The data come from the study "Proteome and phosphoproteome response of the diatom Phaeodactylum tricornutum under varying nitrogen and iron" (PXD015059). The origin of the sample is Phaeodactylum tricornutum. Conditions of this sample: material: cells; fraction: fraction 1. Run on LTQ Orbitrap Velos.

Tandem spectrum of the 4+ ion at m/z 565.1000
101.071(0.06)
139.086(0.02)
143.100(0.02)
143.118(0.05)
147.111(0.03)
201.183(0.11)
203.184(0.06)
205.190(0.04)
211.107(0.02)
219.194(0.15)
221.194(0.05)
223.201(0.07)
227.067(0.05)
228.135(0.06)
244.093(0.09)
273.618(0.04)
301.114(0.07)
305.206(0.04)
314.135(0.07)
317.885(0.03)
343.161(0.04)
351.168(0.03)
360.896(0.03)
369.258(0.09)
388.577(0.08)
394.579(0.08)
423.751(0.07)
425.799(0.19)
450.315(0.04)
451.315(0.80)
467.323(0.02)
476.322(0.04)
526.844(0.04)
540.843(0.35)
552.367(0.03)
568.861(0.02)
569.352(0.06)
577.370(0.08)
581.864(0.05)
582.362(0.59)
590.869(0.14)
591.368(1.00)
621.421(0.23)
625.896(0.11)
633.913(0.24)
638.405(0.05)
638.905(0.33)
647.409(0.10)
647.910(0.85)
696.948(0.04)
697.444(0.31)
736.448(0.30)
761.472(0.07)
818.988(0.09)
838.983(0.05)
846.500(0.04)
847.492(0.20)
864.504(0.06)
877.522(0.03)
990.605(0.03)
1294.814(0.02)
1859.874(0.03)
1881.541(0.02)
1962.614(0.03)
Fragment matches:
mz,ion
451.315,y1 +K[+304.2054]
621.421,y3 +GL
736.448,y4 +D
864.504,y5 +Q
369.258,b1^2+ +[+304.2054]-K[+304.2054]
425.799,b2^2+ +I
476.322,b3^2+ +T
540.843,b4^2+ +E
591.368,b5^2+ +T
1294.814,b6 +I
647.910,b6^2+
697.444,b7^2+ +V
761.472,b8^2+ +Q
818.988,b9^2+ +D
847.492,b10^2+ +G
846.500,y5-H2O
423.751,y5-H2O^2+
467.323,b3-H2O^2+
582.362,b5-H2O^2+
638.905,b6-H2O^2+
838.983,b10-NH3^2+
228.135,internal VQ
244.093,internal QD
301.114,internal QDG
343.161,internal VQD
101.071,immonium Q
305.206,cleaved tag
Candidates:
1) [+304.2054]-K[+304.2054]ITETIVQDGLK[+304.2054], probability 0.99
Modified residues: an iTRAQ 8-plex tag on the N-terminus, an iTRAQ 8-plex tag on K1 and an iTRAQ 8-plex tag on K12
Formula: C80[13C]21H177N24[15N]3O29
Theoretical neutral mass: 2256.3821 Da
Intensity explained: 73%
Bonds covered: 11 of 11
Precursor neutral mass: 2256.371 Da
Order taken from the database: none